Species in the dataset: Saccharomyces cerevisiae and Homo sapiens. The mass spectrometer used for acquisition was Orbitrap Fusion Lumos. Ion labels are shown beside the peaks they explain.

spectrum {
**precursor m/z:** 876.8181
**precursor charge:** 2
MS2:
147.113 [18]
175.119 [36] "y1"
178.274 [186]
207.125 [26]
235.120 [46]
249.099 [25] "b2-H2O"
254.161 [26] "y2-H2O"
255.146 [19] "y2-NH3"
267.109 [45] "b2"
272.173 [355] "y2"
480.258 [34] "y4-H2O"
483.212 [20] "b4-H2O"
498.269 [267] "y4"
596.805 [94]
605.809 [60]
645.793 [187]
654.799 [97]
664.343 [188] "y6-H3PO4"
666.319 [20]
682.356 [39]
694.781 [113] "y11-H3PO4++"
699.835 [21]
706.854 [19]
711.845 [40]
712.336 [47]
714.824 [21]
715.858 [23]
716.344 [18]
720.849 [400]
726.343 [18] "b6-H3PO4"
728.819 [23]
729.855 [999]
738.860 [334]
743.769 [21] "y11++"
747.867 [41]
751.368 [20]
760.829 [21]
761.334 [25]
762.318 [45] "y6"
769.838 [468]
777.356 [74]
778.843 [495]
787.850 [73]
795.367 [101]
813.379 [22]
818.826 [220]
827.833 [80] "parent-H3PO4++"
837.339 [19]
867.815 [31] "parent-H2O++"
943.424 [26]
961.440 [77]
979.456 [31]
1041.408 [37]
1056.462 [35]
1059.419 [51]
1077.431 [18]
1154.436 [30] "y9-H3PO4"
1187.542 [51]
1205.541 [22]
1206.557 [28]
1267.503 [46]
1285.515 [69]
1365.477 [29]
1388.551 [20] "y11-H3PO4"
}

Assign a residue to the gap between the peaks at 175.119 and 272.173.
The gap equals 97.054 and corresponds to proline (P), which has a residue mass of 97.053.

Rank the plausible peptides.
EHPHS[+79.9663]RS[+79.9663]PS[+79.9663]PEPR (99%)

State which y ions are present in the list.
y1, y2, y4, y6 and y11.

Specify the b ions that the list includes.
b2.

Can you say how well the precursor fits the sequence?
Taking 876.8182 as the calculated m/z, the error equals -0.2 ppm.